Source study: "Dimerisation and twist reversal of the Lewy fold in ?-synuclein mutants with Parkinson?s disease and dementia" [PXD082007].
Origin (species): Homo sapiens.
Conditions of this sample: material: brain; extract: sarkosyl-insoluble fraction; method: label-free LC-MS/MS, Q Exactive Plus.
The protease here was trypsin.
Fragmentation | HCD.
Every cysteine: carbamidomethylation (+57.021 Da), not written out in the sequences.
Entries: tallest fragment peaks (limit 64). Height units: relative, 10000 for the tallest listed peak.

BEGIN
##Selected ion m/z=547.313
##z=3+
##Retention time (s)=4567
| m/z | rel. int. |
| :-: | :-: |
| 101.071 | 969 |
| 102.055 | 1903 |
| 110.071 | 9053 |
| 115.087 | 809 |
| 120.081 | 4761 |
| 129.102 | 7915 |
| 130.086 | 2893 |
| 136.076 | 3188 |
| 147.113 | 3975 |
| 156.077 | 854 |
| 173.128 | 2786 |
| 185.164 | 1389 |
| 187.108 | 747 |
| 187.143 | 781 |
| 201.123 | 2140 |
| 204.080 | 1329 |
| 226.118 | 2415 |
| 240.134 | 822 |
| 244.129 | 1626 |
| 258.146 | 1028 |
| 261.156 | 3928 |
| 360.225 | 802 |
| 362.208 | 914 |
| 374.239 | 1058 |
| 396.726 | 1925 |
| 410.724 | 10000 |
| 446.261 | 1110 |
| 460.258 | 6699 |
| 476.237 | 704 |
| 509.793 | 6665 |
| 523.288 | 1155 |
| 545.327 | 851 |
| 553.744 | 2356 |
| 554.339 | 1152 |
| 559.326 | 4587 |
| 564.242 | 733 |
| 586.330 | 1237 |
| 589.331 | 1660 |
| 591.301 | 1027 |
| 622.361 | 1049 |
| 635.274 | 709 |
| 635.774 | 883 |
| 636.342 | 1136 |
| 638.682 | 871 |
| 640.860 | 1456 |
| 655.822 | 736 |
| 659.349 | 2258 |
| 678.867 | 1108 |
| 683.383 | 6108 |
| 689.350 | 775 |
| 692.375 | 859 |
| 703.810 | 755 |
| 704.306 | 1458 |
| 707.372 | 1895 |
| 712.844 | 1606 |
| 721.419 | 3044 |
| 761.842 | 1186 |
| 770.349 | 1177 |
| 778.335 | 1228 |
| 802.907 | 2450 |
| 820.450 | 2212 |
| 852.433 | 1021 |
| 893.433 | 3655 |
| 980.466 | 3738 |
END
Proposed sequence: RQIGVEHVVVYVNK
Assignment confidence: 0.99
Other candidates: none
Elemental formula: C74H122N22O20 | Intensity explained: 57% | Cleavages seen: 9 of 13 | Protein's organism: Homo sapiens | Order taken from the database: R1-V5
Peaks accounted for: 101.071 -> imm Q | 102.055 -> imm E | 110.071 -> imm H | 129.102 -> y1-H2O | 130.086 -> y1-NH3 | 136.076 -> imm Y | 147.113 -> y1 | 244.129 -> y2-NH3 | 261.156 -> y2 | 360.225 -> y3 | 362.208 -> int VVY | 410.724 -> b7++ | 460.258 -> b8++ | 509.793 -> b9++ | 523.288 -> y4 | 554.339 -> b5 | 559.326 -> b10++ | 622.361 -> y5 | 640.860 -> b11++ | 683.383 -> b6 | 721.419 -> y6 | 820.450 -> b7